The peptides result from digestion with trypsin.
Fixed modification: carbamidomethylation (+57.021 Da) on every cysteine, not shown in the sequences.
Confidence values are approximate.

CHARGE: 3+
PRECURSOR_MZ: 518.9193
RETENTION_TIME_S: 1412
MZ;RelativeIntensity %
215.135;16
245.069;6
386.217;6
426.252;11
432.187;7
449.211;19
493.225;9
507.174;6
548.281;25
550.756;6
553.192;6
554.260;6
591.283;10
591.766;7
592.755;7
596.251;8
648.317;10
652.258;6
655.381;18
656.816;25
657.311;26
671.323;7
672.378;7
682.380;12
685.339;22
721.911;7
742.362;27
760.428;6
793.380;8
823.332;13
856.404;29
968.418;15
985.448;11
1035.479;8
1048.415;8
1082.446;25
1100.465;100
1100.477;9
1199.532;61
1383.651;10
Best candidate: EILVDENGHVNGMK
Match confidence: very strong
Elemental formula: C65H107N19O23S; Precursor mass error: -9.5 ppm; Share of listed intensity explained: 49%; Bonds covered: 9 of 13; Residues the ladder does not order: E1-I2, N11-K14
Interpreted peaks:
| m/z | ion |
|---|---|
| 215.135 | a2 |
| 432.187 | y4-NH3 |
| 449.211 | y4 |
| 493.225 | y9²⁺ |
| 548.281 | y5 |
| 591.766 | y11-NH3²⁺ |
| 656.816 | y12²⁺ |
| 685.339 | y6 |
| 742.362 | y7 |
| 856.404 | y8 |
| 968.418 | y9-NH3 |
| 985.448 | y9 |
| 1082.446 | y10-H2O |
| 1100.477 | y10 |
| 1199.532 | y11 |